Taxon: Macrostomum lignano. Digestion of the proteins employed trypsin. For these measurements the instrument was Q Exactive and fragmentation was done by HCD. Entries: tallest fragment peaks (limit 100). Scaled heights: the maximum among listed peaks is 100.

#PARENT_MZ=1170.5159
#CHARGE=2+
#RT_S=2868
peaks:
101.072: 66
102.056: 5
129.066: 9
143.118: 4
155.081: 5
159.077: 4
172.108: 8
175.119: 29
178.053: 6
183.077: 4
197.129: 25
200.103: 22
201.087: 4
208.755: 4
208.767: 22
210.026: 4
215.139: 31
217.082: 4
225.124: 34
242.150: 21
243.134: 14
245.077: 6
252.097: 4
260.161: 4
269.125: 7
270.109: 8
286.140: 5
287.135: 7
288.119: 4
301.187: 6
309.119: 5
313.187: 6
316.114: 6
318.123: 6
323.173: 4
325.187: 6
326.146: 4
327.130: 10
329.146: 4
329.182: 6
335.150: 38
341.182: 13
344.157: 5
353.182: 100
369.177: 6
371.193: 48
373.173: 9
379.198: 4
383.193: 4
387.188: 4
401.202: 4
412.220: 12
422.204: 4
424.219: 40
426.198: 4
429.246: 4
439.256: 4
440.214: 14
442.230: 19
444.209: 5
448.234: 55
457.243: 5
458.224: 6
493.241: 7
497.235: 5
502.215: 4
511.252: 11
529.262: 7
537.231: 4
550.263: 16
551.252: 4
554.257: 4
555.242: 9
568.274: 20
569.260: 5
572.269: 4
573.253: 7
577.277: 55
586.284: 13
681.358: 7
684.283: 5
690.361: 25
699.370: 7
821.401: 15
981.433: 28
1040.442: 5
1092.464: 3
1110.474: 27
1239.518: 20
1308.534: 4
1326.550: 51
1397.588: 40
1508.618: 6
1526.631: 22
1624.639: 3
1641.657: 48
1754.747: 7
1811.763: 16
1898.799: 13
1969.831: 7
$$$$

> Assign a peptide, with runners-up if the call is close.
ELQASGIDEASEEC[Carbamidomethyl]MLELC[Carbamidomethyl]R
How sure: near certain

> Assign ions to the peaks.
y(1) (175.119), y(2) (335.150), y(3) (448.234), y(4) (577.277), y(5) (690.361), y(6) (821.401), y(7) (981.433), y(8) (1110.474), y(9) (1239.518), y(10) (1326.550), y(11) (1397.588), y(12) (1526.631), y(13) (1641.657), y(14) (1754.747), y(15) (1811.763), y(16) (1898.799), y(17) (1969.831), b(2) (243.134), b(3) (371.193), b(4) (442.230), b(5) (529.262), b(6) (586.284), b(7) (699.370), y(2)-NH3 (318.123), y(8)-H2O (1092.464), y(10)-H2O (1308.534), y(12)-H2O (1508.618), y(13)-NH3 (1624.639), y(18)-H2O++ (1040.442), b(2)-H2O (225.124), b(3)-H2O (353.182), b(4)-H2O (424.219), b(5)-H2O (511.252), b(6)-H2O (568.274), b(6)-NH3 (569.260), b(7)-H2O (681.358), a(1) (102.056), a(2) (215.139), AS internal (159.077), QA-CO internal (172.108), EA-H2O internal (183.077), QA internal (200.103), EA internal (201.087), SE internal (217.082), LQ internal (242.150), DE internal (245.077), QAS-H2O internal (269.125), EAS-H2O internal (270.109), GID internal (286.140), QAS internal (287.135), EAS internal (288.119), LQA internal (313.187), DEA internal (316.114), ASGI internal (329.182), QASG internal (344.157), SGID internal (373.173), immonium Q (101.072)

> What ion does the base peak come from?
The annotation at m/z 353.182 is b(3)-H2O, which stands for the first 3 residues (ELQ), charge 1+ after loss of water.

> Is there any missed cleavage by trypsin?
Zero.

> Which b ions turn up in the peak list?
b2, b3, b4, b5, b6 and b7.